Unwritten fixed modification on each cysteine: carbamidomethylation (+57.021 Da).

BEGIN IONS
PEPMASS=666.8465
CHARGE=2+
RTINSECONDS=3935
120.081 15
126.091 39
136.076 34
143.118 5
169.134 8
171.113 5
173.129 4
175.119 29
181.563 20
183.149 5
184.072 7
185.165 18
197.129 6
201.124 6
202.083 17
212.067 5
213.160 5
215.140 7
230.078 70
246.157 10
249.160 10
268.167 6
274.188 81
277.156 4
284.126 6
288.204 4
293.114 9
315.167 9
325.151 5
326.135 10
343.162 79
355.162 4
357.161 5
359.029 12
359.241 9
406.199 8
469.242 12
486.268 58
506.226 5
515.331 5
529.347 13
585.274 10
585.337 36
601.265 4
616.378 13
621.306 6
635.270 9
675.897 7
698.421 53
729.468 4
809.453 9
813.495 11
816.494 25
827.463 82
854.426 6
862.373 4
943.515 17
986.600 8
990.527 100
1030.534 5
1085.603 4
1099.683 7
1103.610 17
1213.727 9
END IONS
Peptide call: NDLYELVPDVR (firm, 99%)
Modified residues: none
Calculated monoisotopic mass: 1331.6721 Da
Error: +4.7 ppm
Intensity explained: 71%
Backbone bonds with an ion: 8 of 10
Protein: Aminodeoxychorismate synthase (ABZ1, P37254)
Protein positions: 632-642
Protein's organism: Saccharomyces cerevisiae
Stretches of unproven order: N1-D2, P8-D9
Annotated peaks: 175.12 [y1], 274.19 [y2], 486.27 [y4], 585.34 [y5], 698.42 [y6], 827.46 [y7], 990.53 [y8], 1103.61 [y9], 230.08 [b2], 343.16 [b3], 506.23 [b4], 635.27 [b5], 469.24 [y4-NH3], 809.45 [y7-H2O], 1085.60 [y9-H2O], 212.07 [b2-H2O], 325.15 [b3-H2O], 326.14 [b3-NH3], 202.08 [a2], 315.17 [a3], 169.13 [VP-CO internal], 185.17 [LV-CO internal], 197.13 [VP internal], 213.16 [LV internal], 249.16 [LY-CO internal], 277.16 [LY internal], 293.11 [YE internal], 406.20 [LYE internal], 136.08 [immonium Y]

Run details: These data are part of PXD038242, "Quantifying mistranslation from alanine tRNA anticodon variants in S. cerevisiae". Biological source: Saccharomyces cerevisiae. Conditions of this sample: material: cells; medium: medium lacking leucine and uracil. The enzyme used for digestion was trypsin. These are HCD spectra acquired on Orbitrap Eclipse.